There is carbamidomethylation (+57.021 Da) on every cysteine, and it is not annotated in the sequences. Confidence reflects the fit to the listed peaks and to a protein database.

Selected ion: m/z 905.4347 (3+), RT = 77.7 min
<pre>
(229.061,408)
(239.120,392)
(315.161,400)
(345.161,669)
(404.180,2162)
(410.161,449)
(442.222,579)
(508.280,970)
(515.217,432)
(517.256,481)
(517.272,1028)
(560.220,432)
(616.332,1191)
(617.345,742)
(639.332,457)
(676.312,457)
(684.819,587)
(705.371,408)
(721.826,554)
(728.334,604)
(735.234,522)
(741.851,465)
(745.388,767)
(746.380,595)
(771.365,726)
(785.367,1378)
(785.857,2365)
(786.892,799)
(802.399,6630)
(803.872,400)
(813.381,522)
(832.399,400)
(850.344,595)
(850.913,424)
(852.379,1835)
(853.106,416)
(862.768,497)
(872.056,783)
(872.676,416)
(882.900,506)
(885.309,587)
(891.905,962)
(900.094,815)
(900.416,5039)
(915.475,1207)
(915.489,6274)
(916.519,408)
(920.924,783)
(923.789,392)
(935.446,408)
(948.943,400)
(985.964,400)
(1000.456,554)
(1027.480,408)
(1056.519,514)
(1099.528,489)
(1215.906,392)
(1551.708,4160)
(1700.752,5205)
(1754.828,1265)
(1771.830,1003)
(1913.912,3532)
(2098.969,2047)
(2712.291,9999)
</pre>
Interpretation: VNTIFDHDISPESNMVLGEVLNDR
Assignment confidence: 0.90
Other candidates: nothing close
Mods: none
Chemical formula: C116H184N32O41S
Theoretical neutral mass: 2713.3017 Da
Mass error: -7.2 ppm
Share of listed intensity explained: 48%
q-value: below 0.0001
Measured neutral mass: 2713.282 Da
Fragment matches: 517.272: y4, 616.332: y5, 745.388: y6, 802.399: y7, 915.489: y8, 786.892: y14²⁺, 315.161: b3, 684.819: b12²⁺, 728.334: b13²⁺, 785.367: b14²⁺, 1700.752: b15, 900.416: b16²⁺, 2098.969: b19, 1099.528: b20²⁺, 935.446: y17-H2O²⁺, 676.312: b12-NH3²⁺, 1551.708: b14-H2O, 891.905: b16-NH3²⁺, 345.161: int(NMV)

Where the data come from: Proteins were digested with trypsin.